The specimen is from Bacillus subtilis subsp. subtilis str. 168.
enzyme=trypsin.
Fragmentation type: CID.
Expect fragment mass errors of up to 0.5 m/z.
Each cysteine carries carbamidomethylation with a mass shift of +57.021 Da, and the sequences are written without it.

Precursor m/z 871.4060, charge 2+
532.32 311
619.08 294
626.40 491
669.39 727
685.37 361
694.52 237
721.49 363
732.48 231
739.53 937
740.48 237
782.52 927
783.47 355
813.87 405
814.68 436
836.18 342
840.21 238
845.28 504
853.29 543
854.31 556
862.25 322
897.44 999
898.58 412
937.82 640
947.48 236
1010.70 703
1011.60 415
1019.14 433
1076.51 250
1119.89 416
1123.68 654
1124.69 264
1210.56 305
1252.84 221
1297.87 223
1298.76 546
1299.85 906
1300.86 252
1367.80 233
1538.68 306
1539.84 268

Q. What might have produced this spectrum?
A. DMQDELLDLHDNVGK
Est. probability: 99%
Other possibilities: none

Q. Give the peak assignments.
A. 532.32 (y5), 669.39 (y6), 782.52 (y7), 897.44 (y8), 1010.70 (y9), 1123.68 (y10), 1252.84 (y11), 1367.80 (y12), 813.87 (y14^2+), 619.08 (b5), 732.48 (b6), 845.28 (b7), 1210.56 (b10), 1538.68 (b13), 862.25 (precursor-H2O^2+), 783.47 (y7 13C), 898.58 (y8 13C), 1011.60 (y9 13C), 1124.69 (y10 13C), 1539.84 (b13 13C)